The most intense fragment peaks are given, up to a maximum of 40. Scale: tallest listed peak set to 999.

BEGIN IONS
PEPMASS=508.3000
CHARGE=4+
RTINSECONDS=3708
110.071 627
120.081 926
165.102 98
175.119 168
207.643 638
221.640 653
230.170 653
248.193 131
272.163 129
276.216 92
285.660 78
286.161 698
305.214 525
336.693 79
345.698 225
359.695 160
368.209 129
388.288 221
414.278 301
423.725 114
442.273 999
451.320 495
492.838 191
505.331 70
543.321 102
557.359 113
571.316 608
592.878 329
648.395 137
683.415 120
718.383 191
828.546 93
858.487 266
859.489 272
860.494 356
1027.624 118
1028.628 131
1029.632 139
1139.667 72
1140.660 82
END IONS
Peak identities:
- 451.320: y1
- 492.838: y3 2+
- 557.359: y4 2+
- 592.878: y5 2+
- 442.273: b1
- 221.640: b1 2+
- 571.316: b2
- 286.161: b2 2+
- 718.383: b3
- 359.695: b3 2+
- 423.725: b4 2+
- 648.395: y6-NH3 2+
- 414.278: a1
- 543.321: a2
- 110.071: immonium H
- 120.081: immonium F
- 305.214: cleaved tag
Peptide call: (+304.21)-HEFQAETK(+304.21)K(+304.21)
Match confidence: high
Mods: a TMTpro tag on the N-terminus, a TMTpro tag on K8 and a TMTpro tag on K9; Formula: C73[13C]21H151N17[15N]6O25; Monoisotopic mass: 2029.1778 Da; Error: -3.4 ppm; Cleavages seen: 7 of 8; Species: Homo sapiens

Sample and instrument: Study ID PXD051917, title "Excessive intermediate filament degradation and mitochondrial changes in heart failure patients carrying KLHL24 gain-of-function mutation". The sample under study is from Homo sapiens. The proteins were cleaved with trypsin. Instrument and fragmentation method: Orbitrap Exploris 480, HCD.